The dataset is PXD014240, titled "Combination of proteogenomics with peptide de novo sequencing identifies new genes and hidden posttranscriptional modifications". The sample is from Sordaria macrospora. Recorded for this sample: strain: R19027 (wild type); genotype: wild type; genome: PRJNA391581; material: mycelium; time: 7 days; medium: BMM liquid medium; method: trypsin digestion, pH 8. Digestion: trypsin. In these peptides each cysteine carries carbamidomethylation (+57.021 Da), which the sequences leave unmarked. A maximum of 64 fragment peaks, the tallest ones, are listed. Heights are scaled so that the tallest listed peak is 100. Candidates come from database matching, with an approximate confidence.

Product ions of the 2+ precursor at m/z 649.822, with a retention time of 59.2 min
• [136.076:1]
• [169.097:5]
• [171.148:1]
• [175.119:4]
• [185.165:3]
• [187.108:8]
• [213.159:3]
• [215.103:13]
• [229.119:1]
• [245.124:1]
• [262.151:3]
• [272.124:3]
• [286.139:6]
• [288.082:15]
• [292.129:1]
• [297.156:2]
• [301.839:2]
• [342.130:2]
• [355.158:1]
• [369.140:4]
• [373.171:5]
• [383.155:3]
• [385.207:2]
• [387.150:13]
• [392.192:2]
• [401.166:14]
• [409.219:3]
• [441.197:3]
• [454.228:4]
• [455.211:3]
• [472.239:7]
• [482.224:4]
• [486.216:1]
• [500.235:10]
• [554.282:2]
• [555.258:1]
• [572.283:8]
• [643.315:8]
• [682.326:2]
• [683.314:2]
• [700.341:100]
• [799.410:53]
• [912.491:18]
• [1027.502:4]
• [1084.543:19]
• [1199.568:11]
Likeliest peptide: VDGDLVGAYFSR
Confidence: 99%
Modifications: none | Chemical formula: C58H87N15O19 | Calculated mass: 1297.6303 Da | Share of listed intensity explained: 90% | Bonds covered: 11 of 11 | Neutral mass: 1297.629 Da
Interpreted peaks:
700.341: y(6)
799.410: y(7)
1084.543: y(10)
912.491: y(8)
288.082: int. DGD
401.166: int. DGDL
215.103: b(2)
387.150: b(4)
1199.568: y(11)
500.235: b(5)
643.315: y(5)
187.108: a(2)
572.283: y(4)
472.239: a(5)
286.139: int. GDL
175.119: y(1)
369.140: b(4)-18
482.224: b(5)-18
409.219: y(3)
272.124: b(3)
185.165: int. LV-28
262.151: y(2)
213.159: int. LV
683.314: y(6)-17
682.326: y(6)-18
392.192: y(3)-17
385.207: int. GDLV
245.124: y(2)-17
292.129: int. GAY
136.076: immonium Y
229.119: int. DL
555.258: y(4)-17